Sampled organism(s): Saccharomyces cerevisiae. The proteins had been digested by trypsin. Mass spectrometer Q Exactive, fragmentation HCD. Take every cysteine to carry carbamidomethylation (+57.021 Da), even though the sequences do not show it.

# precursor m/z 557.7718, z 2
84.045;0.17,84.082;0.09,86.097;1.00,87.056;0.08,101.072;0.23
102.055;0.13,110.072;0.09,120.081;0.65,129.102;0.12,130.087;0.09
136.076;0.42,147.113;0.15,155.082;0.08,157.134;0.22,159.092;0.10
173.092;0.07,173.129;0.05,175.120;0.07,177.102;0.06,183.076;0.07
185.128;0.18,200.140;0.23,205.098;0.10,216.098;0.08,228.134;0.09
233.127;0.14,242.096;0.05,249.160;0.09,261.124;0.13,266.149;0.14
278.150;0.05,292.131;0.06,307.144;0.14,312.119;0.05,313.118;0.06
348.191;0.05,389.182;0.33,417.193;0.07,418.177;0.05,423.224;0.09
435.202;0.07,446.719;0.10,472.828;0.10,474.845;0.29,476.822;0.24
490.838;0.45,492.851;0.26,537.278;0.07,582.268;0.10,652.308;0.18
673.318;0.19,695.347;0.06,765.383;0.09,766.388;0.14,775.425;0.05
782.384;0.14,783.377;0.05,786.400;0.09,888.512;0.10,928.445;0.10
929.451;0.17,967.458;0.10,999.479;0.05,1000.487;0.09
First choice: FGQSLFQCK [99%]
Formula: C50H75N13O14S | Calculated mass: 1113.5277 Da | Matched intensity: 37% | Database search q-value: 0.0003 | From protein: Nucleolar GTP-binding protein 1 (NOG1, Q02892) | Organism: Saccharomyces cerevisiae | Precursor neutral mass: 1113.529 Da | Order not shown by the fragments: none
Peak identities:
84.045;0.17 (imm. Q-NH3),84.082;0.09 (imm. K-NH3),86.097;1.00 (imm. L/I),87.056;0.08 (?),101.072;0.23 (imm. Q)
102.055;0.13 (?),110.072;0.09 (?),120.081;0.65 (imm. F),129.102;0.12 (y1-H2O),130.087;0.09 (y1-NH3)
136.076;0.42 (?),147.113;0.15 (y1),155.082;0.08 (?),157.134;0.22 (?),159.092;0.10 (?)
173.092;0.07 (?),173.129;0.05 (?),175.120;0.07 (?),177.102;0.06 (a2),183.076;0.07 (?)
185.128;0.18 (?),200.140;0.23 (?),205.098;0.10 (b2),216.098;0.08 (?),228.134;0.09 (?)
233.127;0.14 (?),242.096;0.05 (?),249.160;0.09 (?),261.124;0.13 (?),266.149;0.14 (?)
278.150;0.05 (?),292.131;0.06 (?),307.144;0.14 (y2),312.119;0.05 (?),313.118;0.06 (?)
348.191;0.05 (?),389.182;0.33 (?),417.193;0.07 (y3-H2O),418.177;0.05 (y3-NH3),423.224;0.09 (?)
435.202;0.07 (y3),446.719;0.10 (y7-H2O++),472.828;0.10 (?),474.845;0.29 (?),476.822;0.24 (?)
490.838;0.45 (?),492.851;0.26 (?),537.278;0.07 (?),582.268;0.10 (y4),652.308;0.18 (?)
673.318;0.19 (?),695.347;0.06 (y5),765.383;0.09 (?),766.388;0.14 (?),775.425;0.05 (?)
782.384;0.14 (y6),783.377;0.05 (?),786.400;0.09 (?),888.512;0.10 (?),928.445;0.10 (?)
929.451;0.17 (?),967.458;0.10 (y8),999.479;0.05 (?),1000.487;0.09 (?)
Probably co-isolated: IAYIDNTFR, charge 2, m/z 556.79; its peaks: y1 175.120 | b2 185.128 | b3 348.191 | y4 537.278 | y5 652.308 | y6 765.383 | y7 928.445